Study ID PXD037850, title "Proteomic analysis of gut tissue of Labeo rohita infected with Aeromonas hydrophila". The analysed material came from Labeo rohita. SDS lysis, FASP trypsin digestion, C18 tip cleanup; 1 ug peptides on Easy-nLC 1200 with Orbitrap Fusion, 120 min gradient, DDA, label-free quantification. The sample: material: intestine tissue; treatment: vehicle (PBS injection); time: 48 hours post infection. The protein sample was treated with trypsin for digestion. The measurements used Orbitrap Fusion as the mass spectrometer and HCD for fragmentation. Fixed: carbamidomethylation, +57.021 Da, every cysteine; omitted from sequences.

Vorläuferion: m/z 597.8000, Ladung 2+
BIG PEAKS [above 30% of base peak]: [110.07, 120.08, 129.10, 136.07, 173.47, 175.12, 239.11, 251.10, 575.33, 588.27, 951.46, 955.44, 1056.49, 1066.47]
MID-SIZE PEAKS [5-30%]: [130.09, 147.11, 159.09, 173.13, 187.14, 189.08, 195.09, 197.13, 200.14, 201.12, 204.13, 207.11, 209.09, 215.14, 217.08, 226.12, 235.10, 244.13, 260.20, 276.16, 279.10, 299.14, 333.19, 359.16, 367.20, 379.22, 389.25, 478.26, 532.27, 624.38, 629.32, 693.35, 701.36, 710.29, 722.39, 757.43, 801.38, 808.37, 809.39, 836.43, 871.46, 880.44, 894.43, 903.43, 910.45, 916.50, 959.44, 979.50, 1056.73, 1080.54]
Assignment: DKDNFWLTR
Estimated confidence: 98%
PTMs: none | Molecular formula: C54H79N15O16 | Error: +2.1 ppm | Intensity explained: 19% | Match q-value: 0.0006 | Residues whose order the peaks leave open: D1-K2
Peak assignments: 175.12 is y1 | 276.16 is y2 | 389.25 is y3 | 575.33 is y4 | 722.39 is y5 | 836.43 is y6 | 951.46 is y7 | 244.13 is b2 | 359.16 is b3 | 226.12 is b2-H2O | 120.08 is immonium F | 159.09 is immonium W